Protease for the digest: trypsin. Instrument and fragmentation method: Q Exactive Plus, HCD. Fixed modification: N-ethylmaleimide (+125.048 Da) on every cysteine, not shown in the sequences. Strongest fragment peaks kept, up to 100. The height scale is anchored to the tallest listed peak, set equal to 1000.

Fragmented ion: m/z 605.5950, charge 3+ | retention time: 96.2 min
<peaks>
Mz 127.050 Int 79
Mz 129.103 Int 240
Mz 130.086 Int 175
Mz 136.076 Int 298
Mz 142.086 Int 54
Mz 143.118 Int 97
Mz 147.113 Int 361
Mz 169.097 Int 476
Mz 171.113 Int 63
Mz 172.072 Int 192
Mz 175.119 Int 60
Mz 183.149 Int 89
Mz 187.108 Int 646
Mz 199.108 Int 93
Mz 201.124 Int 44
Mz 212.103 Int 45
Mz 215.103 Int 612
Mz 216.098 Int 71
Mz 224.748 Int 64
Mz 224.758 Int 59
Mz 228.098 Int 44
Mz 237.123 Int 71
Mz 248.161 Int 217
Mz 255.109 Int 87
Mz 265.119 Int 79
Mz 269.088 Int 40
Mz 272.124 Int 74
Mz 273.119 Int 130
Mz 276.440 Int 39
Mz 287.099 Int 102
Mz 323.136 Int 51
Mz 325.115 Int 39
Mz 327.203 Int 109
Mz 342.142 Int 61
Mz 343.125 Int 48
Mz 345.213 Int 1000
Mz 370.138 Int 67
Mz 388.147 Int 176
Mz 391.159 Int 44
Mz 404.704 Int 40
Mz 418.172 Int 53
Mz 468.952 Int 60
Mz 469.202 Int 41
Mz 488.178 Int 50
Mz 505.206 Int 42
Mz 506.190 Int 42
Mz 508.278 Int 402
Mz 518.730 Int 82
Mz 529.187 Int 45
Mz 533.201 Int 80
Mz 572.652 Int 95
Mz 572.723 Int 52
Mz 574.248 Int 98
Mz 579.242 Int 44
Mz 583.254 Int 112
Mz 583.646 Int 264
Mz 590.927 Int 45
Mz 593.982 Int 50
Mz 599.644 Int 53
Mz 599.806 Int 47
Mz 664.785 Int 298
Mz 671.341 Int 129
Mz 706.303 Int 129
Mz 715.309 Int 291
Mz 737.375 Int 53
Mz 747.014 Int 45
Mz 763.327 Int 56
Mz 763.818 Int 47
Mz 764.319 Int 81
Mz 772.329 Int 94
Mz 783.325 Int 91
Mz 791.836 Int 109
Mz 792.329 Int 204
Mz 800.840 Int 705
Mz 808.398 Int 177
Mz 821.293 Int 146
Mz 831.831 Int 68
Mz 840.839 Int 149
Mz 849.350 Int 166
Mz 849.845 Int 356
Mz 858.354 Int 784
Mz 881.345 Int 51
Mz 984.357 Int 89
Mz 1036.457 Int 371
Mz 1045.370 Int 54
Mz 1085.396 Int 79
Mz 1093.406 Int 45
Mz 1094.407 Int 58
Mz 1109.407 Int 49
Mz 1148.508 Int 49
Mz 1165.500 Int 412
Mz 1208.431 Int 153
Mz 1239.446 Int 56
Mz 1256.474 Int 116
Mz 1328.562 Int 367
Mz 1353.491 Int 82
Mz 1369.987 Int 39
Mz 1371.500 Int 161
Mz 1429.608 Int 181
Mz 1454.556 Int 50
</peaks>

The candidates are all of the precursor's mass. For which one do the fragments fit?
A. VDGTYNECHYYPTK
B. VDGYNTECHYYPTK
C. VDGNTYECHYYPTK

VDGNTYECHYYPTK, choice C.

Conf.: 99%
Annotation: 147.113 [y1]; 248.161 [y2]; 345.213 [y3]; 508.278 [y4]; 671.341 [y5]; 808.398 [y6]; 404.704 [y6 2+]; 1036.457 [y7]; 518.730 [y7 2+]; 1165.500 [y8]; 583.254 [y8 2+]; 1328.562 [y9]; 664.785 [y9 2+]; 1429.608 [y10]; 715.309 [y10 2+]; 772.329 [y11 2+]; 800.840 [y12 2+]; 858.354 [y13 2+]; 215.103 [b2]; 272.124 [b3]; 572.723 [b9 2+]; 129.103 [y1-H2O]; 130.086 [y1-NH3]; 327.203 [y3-H2O]; 574.248 [y8-H2O 2+]; 706.303 [y10-H2O 2+]; 763.327 [y11-H2O 2+]; 763.818 [y11-NH3 2+]; 791.836 [y12-H2O 2+]; 792.329 [y12-NH3 2+]; 849.350 [y13-H2O 2+]; 849.845 [y13-NH3 2+]; 469.202 [b5-H2O]; 187.108 [a2]; 171.113 [int. PT-CO]; 172.072 [int. GN]; 199.108 [int. PT]; 216.098 [int. NT]; 237.123 [int. TY-CO]; 255.109 [int. GNT-H2O]; 265.119 [int. TY]; 273.119 [int. GNT]; 287.099 [int. DGN]; 388.147 [int. DGNT]; 529.187 [int. CHY]; 136.076 [imm Y]; 764.319 [y11-NH3 2+ M+1]